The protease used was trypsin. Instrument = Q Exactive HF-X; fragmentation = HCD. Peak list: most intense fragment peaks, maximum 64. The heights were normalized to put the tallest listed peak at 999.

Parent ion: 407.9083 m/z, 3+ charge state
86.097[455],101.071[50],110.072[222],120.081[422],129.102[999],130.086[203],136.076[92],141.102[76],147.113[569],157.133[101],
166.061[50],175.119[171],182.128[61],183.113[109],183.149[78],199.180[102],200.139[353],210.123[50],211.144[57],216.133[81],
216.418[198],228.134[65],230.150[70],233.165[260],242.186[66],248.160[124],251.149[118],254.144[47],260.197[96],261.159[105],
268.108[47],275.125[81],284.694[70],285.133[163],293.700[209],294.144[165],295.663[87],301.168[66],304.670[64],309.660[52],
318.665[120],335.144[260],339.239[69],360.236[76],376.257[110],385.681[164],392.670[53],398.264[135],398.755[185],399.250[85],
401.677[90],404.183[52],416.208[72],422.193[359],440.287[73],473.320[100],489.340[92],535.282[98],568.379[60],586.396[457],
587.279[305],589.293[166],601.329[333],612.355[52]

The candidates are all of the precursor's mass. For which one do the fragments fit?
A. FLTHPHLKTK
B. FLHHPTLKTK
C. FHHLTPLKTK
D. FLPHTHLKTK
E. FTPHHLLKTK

Pick C, FHHLTPLKTK.

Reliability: high
Ions assigned: 86.097 L/I immonium; 110.072 H immonium; 120.081 F immonium; 129.102 y1-H2O; 130.086 y1-NH3; 147.113 y1; 230.150 y2-H2O; 248.160 y2; 284.694 y5-H2O++; 285.133 b2; 293.700 y5++; 309.660 b5-H2O++; 318.665 b5++; 339.239 internal-PLK; 376.257 y3; 404.183 b3-H2O; 422.193 b3; 440.287 internal-TPLK; 489.340 y4; 535.282 b4; 568.379 y5-H2O; 586.396 y5